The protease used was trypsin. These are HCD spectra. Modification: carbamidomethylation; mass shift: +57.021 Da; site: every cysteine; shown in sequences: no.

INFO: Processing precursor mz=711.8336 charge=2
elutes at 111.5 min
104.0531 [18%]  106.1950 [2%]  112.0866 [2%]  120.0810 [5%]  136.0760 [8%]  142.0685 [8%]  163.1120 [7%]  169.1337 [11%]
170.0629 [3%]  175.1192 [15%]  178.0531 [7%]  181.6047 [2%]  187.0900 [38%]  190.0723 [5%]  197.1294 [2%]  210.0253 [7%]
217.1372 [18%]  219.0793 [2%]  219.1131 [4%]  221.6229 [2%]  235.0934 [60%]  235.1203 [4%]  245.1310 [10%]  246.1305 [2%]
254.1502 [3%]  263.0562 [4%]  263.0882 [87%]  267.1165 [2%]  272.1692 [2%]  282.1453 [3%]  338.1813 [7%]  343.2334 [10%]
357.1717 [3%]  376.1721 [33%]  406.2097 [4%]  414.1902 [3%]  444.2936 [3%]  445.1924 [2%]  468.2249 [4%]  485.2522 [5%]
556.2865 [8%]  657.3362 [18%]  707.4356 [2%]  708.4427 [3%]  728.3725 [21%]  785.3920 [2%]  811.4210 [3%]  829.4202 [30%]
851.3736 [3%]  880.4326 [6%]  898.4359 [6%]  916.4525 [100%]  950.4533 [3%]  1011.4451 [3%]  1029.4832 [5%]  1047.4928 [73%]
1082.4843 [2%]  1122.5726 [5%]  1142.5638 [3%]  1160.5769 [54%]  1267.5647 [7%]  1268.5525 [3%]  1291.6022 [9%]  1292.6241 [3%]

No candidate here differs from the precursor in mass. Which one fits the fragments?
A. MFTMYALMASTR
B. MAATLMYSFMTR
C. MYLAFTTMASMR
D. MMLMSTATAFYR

(D)
Matched fragment ions of the b and y series: 2 for A, 2 for B, 2 for C and 12 for D.

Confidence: firm, 99%
Ion assignments:
* 175.12 = y1
* 338.18 = y2
* 485.25 = y3
* 556.29 = y4
* 657.34 = y5
* 728.37 = y6
* 829.42 = y7
* 916.45 = y8
* 1047.49 = y9
* 1160.58 = y10
* 263.09 = b2
* 376.17 = b3
* 468.22 = y3-NH3
* 406.21 = y7-H2O(2+)
* 898.44 = y8-H2O
* 1029.48 = y9-H2O
* 1142.56 = y10-H2O
* 235.09 = a2
* 217.14 = int ML-CO
* 219.08 = int MS
* 219.11 = int AF
* 245.13 = int ML
* 104.05 = immonium M
* 112.09 = immonium R-NH3
* 120.08 = immonium F
* 136.08 = immonium Y